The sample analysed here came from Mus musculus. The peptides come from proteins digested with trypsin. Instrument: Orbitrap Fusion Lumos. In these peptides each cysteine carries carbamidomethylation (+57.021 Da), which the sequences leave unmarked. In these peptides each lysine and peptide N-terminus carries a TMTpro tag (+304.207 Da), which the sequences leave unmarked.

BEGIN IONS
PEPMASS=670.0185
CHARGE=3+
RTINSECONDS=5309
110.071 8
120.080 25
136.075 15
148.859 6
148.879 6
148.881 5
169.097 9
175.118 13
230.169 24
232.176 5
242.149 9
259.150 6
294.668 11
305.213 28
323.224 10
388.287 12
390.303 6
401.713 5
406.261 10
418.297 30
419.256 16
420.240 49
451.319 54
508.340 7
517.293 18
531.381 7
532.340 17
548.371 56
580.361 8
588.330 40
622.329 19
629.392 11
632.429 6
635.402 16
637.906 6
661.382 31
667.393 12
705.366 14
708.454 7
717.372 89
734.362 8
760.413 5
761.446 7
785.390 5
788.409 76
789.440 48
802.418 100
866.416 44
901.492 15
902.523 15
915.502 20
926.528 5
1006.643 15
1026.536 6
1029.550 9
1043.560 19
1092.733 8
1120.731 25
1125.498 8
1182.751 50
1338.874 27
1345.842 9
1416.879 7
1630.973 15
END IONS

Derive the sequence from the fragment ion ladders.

A precursor at m/z 670.0185 with charge 3+ means a neutral mass of 2007.034 Da.

y ions, from the C-terminus, starting at water plus a proton (19.018):
y1 175.118: +156.100 = R
y(n) 622.329: +447.211 = a gap, not read here
y(n) 866.416: +244.087 = possibly D + E, or M(+15.99) + P (order not shown)
From the last y ion to the intact peptide (MH+): 1141.62 = a gap, not read here

b-ion series, N-terminus onward, starting at 1.007 (a proton):
b1 420.240: +419.233 = D with the terminal +304.21
b2 517.293: +97.053 = P
b3 588.330: +71.037 = A
b4 717.372: +129.042 = E
b5 788.409: +71.037 = A
b6 901.492: +113.083 = L/I
b7 1029.550: +128.058 = Q

b 1029.550 plus y 866.416 differs from the neutral mass plus two protons by 113.08 = L/I

Result: DPAEALQL<244.087><447.211>R, incomplete where a mass is shown. Any L could be I.

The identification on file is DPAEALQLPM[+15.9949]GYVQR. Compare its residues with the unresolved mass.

244.087 Da is PM[+15.9949], whose residues add up to 244.088.
447.211 Da is GYVQ, whose residues add up to 447.212.
Whole peptide: calculated 2007.042 Da, measured 2007.034.

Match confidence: 0.99
Ion assignments: y1 +R 175.118, y5 622.329, y7 +PM[+15.9949] 866.416, b1 +D 420.240, b2 +P 517.293, b3 +A 588.330, b4 +E 717.372, b5 +A 788.409, b6 +L 901.492, b7 +Q 1029.550, y6-CH4SO 705.366, y7-CH4SO 802.418, y8-CH4SO 915.502, y9-CH4SO 1043.560, a5 760.413, Y immonium 136.075, tag ion 305.213